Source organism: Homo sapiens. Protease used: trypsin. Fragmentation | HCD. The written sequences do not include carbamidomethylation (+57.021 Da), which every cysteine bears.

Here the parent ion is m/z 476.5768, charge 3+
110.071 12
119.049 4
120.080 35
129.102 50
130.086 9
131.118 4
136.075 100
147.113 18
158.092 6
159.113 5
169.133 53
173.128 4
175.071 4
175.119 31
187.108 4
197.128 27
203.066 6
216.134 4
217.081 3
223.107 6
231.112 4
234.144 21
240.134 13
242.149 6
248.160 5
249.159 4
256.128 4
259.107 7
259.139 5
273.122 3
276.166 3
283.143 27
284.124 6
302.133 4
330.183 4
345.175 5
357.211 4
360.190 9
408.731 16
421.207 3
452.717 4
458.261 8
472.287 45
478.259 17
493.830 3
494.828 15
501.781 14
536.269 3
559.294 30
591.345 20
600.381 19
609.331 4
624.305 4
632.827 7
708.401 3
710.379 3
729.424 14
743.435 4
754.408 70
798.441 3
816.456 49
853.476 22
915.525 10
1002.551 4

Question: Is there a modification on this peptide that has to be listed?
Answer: Yes, list deamidation on N3.

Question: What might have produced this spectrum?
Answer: YFN(+0.98)SVSEKPVTR - 0.99

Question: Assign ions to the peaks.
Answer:
mz,ion
120.080,immonium F
136.075,immonium Y
158.092,y1-NH3+
159.113,int SV-CO
169.133,int PV-CO
175.071,int N(+0.98)S-CO
175.119,y1+
187.108,int SV
197.128,int PV
203.066,int N(+0.98)S
217.081,int SE
259.139,y2-NH3+
276.166,y2+
283.143,a2+
284.124,int N(+0.98)SV-H2O
302.133,int N(+0.98)SV
345.175,int SEK
408.731,y7++
458.261,y8++
472.287,y4+
501.781,y9++
559.294,y10++
600.381,y5+
632.827,y11++
729.424,y6+
798.441,y7-H2O+
816.456,y7+
915.525,y8+
1002.551,y9+

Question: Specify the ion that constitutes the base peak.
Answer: The annotation at m/z 136.075 is immonium Y, which stands for the immonium ion of tyrosine.